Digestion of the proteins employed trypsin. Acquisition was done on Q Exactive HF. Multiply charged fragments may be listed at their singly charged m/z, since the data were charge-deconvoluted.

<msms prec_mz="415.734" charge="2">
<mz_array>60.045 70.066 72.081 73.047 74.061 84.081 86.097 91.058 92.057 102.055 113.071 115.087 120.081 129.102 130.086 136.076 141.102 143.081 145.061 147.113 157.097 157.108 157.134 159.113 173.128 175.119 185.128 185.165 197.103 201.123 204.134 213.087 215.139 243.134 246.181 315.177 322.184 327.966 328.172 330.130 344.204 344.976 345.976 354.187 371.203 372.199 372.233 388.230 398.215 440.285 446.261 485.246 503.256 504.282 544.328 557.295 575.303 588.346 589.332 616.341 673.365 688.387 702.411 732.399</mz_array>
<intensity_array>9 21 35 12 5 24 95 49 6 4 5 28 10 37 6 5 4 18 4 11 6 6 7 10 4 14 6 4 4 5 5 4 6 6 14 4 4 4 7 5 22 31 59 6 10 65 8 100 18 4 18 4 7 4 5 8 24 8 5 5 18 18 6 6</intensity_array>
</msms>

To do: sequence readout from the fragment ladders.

In neutral form, the 2+ precursor at m/z 415.734 has a mass of 829.453 Da.

The y series is read from the C-terminus and starts from water plus a proton (19.018):
y1 147.113: +128.095 = K
y2 246.181: +99.068 = V
y4 446.261: +200.080 = a mass that would fit A + E, or C + P
y5 575.303: +129.042 = E
y6 688.387: +113.084 = L/I
How far from the last y ion to MH+? 142.07 = a gap consistent with A + A

The steps fix <gap 142.07>LE<gap 200.080>VK, where a mass stands for residues that they leave open. Each L may be isoleucine.

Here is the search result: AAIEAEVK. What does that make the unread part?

142.07 Da is AA, whose residues add up to 142.074.
200.080 Da is AE, whose residues add up to 200.080.
The whole peptide comes to 829.455 Da, against 829.453 measured.

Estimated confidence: 99%
Labelled peaks: [(72.081, "imm. V"), (84.081, "imm. K-17"), (86.097, "imm. L/I"), (102.055, "imm. E"), (115.087, "a2"), (129.102, "y1-18"), (130.086, "y1-17"), (143.081, "b2"), (147.113, "y1"), (246.181, "y2"), (330.130, "internal-EAE"), (446.261, "y4"), (557.295, "y5-18"), (575.303, "y5"), (688.387, "y6")]